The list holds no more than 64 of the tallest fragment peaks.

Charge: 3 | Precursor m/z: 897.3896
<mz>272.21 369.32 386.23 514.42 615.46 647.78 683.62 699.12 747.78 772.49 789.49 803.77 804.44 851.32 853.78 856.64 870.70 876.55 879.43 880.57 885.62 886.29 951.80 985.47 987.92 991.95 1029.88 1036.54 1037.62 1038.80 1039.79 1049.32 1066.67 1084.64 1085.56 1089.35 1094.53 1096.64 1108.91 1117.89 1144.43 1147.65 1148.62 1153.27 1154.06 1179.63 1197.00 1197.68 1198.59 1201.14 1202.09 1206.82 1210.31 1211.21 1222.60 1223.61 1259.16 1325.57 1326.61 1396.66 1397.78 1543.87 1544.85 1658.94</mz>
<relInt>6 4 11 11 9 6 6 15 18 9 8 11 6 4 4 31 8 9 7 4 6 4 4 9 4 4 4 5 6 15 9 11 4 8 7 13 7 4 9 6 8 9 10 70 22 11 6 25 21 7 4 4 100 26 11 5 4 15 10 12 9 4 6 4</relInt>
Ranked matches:
1) FM[Oxidation]DSIDEMVIQAFDDQC[Propionamide]TGANPR (prob. 65%)
2) FMDSIDEM[Oxidation]VIQAFDDQC[Propionamide]TGANPR (prob. 35%)
Positional isomers that this scan does not fully resolve.
Species: Clostridioides difficile; Measured neutral mass: 2689.147 Da
Interpreted peaks, assuming the first:
272.21 y2
386.23 y3
514.42 y5
615.46 y6
789.49 y7
1147.65 y10
647.78 y11++
683.62 y12++
747.78 y13++
803.77 y14++
853.78 y15++
985.47 b8
1084.64 b9
1197.68 b10
1325.57 b11
1396.66 b12
699.12 b12++
1543.87 b13
1658.94 b14
951.80 b16++
1038.80 b17++
1117.89 b19++
1153.27 b20++
1210.31 b21++
369.32 y3-NH3
1179.63 b10-H2O
1201.14 b21-H2O++
772.49 b13++ or y7-NH3
1089.35 b18++ or y19-NH3++
1085.56 b9 13C
1326.61 b11 13C
1397.78 b12 13C

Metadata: The specimen is from Clostridioides difficile 630. Sample details: strain: 630Δerm; material: cells; extract: cytosolic protein fraction; medium: brain heart infusion (BHI) complex medium; time: late exponential phase; internal standard: 15N-labelled cells grown on 15N-CDCM. Protease: trypsin. Fragment spectra were generated by CID and measured on LTQ Orbitrap Velos. Low-resolution MS/MS; allow 0.5 m/z on fragment masses.